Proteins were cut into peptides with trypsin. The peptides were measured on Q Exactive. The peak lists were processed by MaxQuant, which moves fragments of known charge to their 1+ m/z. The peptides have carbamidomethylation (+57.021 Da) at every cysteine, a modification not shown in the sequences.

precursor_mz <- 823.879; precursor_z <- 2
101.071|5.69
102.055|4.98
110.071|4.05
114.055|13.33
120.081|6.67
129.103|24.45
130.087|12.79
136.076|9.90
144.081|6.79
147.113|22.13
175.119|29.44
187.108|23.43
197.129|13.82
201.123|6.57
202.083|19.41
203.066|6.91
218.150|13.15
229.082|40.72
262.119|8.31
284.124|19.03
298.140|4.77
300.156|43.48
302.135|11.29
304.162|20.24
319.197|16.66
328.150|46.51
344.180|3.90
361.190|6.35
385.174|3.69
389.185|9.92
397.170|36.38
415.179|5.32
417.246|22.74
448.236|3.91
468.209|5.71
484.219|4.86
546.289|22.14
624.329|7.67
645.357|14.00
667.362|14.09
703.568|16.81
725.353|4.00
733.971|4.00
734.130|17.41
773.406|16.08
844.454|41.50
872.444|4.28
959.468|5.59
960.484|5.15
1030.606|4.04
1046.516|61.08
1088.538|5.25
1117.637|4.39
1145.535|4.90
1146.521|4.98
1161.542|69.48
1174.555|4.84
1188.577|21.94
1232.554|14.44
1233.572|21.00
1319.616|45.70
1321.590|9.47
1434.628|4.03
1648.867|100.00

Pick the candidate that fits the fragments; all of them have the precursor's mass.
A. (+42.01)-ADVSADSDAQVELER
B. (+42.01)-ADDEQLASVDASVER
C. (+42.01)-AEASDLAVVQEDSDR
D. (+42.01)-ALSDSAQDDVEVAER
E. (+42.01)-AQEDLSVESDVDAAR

It's A: (+42.01)-ADVSADSDAQVELER. b and y ions matched to peaks: 15 for A, 4 for B, 2 for C, 3 for D and 2 for E.

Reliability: high
Fragment assignments: 1161.542 = y10, 1046.516 = y9, 328.150 = b3, 1319.616 = y12, 300.156 = a3, 844.454 = y7, 229.082 = b2, 397.170 = b4-H2O, 175.119 = y1, 187.108 = int. VS, 417.246 = y3, 546.289 = y4, 304.162 = y2, 284.124 = int. DVS-H2O, 773.406 = y6, 645.357 = y5, 114.055 = b1, 302.135 = int. DVS, 203.066 = int. DS, 468.209 = b5-H2O, 101.071 = immonium Q, 959.468 = y8, 415.179 = b4, 102.055 = immonium E